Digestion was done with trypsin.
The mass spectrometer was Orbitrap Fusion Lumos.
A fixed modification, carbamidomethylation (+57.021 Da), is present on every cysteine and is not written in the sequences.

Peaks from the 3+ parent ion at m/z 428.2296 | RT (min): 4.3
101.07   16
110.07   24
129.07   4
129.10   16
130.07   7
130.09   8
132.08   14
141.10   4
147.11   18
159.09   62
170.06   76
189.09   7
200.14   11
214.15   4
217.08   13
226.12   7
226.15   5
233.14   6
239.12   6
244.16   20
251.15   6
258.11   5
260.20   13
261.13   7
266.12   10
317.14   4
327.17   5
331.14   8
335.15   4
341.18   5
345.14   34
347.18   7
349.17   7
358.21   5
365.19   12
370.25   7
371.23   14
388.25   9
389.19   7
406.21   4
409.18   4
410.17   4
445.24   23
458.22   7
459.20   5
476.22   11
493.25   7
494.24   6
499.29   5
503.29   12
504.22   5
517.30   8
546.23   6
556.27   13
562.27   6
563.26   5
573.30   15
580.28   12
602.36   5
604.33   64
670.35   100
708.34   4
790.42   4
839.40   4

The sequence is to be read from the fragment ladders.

The precursor at m/z 428.2296, charge 3+, has a neutral mass of 1281.667 Da.

For the y series, read from the C-terminus and start from water plus a proton (19.018):
y1 147.11: +128.09 = K
y2 260.20: +113.09 = L/I
y3 388.25: +128.05 = Q
y4 517.30: +129.05 = E
y5 604.33: +87.03 = S
Difference between MH+ and the last y ion: 678.34 = an open gap

b series from the N-terminal end, starting value H+ (1.007):
b(n) 365.19: +364.18 = an open gap
b(n) 493.25: +128.06 = Q
b(n) 580.28: +87.03 = S

b 580.28 plus y 604.33 differs from the neutral mass plus two protons by 99.07 = V

Reading, N- to C-terminus: [gap 364.18]QSVSEQLK (unresolved stretches are given as masses). Any L could be I.

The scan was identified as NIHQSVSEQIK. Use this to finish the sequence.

364.18: NIH, 364.186 by calculation
Total: 1281.668 Da calculated, 1281.667 Da from the precursor.

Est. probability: 0.99
Identified fragments: y5+ 604.33, int(SEQ) 345.14, imm. H 110.07, y1+ 147.11, imm. Q 101.07, y1-H2O+ 129.10, y3-NH3+ 371.23, y2+ 260.20, b5+ 580.28, b3+ 365.19, b4-NH3+ 476.22, a2+ 200.14, y3+ 388.25, y1-NH3+ 130.09, y4+ 517.30, y3-H2O+ 370.25, b4+ 493.25, b3-H2O+ 347.18, b5-H2O+ 562.27, y4-H2O+ 499.29, b5-NH3+ 563.26